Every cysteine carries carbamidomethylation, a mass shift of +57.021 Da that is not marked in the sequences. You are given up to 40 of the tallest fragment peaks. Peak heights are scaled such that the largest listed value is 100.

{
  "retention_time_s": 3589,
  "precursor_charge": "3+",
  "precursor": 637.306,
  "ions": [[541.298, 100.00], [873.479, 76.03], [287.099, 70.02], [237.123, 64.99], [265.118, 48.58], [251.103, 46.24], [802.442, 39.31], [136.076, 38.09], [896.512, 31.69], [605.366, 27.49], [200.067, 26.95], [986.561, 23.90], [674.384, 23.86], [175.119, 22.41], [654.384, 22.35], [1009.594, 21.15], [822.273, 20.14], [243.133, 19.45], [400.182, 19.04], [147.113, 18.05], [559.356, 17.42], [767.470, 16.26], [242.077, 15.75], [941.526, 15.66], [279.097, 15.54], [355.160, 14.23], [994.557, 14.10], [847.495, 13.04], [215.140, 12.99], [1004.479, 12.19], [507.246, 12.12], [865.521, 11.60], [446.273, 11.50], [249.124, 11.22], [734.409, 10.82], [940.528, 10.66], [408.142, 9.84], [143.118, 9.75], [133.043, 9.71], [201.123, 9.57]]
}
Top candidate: KDCEECIQLEPTFIK
Probability correct: 0.90
Molecular formula: C82H132N20O28S2
Organism: Homo sapiens
Cleavage: one end was not made by the enzyme
Order taken from the database: K1-C6, I7-Q8, P11-I14
Peak labels: y(1) (147.113), y(5) (605.366), y(6) (734.409), y(7) (847.495), b(6) (822.273), Imm-C(cam) (133.043)

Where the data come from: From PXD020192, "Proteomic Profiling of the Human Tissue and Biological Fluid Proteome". The sample derives from Homo sapiens. The sample: material: medulla oblongata; clinical group: normal. Protease: trypsin. Mass spectrometer Q Exactive HF, fragmentation HCD.